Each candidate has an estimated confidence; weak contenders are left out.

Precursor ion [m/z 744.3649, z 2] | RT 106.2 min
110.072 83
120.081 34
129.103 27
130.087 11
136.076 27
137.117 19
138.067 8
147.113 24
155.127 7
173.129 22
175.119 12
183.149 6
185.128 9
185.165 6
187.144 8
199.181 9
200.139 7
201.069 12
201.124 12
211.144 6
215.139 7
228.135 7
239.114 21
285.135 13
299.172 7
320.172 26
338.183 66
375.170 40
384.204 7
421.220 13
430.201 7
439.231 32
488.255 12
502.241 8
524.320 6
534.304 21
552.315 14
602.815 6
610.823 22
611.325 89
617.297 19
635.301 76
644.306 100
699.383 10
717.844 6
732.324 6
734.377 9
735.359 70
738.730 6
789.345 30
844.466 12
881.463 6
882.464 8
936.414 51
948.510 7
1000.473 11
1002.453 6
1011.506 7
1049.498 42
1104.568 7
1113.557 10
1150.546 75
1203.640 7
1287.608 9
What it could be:
1. SLHTLFGDELC(nem)K [firm, 99%]
Modified residues: N-ethylmaleimide on C11
Mass error: +1.8 ppm
Bond coverage: 10 of 11
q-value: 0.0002
Protein: Albumin (ALB, P02769)
Location: 89-100
Protein's organism: Bos taurus
Residues whose order the peaks leave open: S1-L2
Matched peaks: imm H at 110.072, imm F at 120.081, y1-H2O at 129.103, y1-NH3 at 130.087, y1 at 147.113, a2 at 173.129, internal TL-CO at 187.144, b2 at 201.124, internal TL at 215.139, internal HT at 239.114, b3-H2O at 320.172, b3 at 338.183, y2 at 375.170, b4-H2O at 421.220, b4 at 439.231, y3 at 488.255, a5 at 524.320, b5-H2O at 534.304, b5 at 552.315, y4 at 617.297, y10-H2O²⁺ at 635.301, y10²⁺ at 644.306, b6 at 699.383, y5 at 732.324, p-H2O²⁺ at 735.359, y6 at 789.345, y7 at 936.414, b9 at 1000.473, y8 at 1049.498, b10 at 1113.557, y9 at 1150.546, y10 at 1287.608

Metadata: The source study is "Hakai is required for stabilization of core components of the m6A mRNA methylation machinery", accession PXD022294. The sample originates from Drosophila melanogaster. Conditions of this sample: strain: S2R+; material: cells; silac mix: Hakai knockdown (heavy) vs lacZ control knockdown (light), forward. The sample was digested using trypsin. Instrument: Q Exactive Plus, HCD.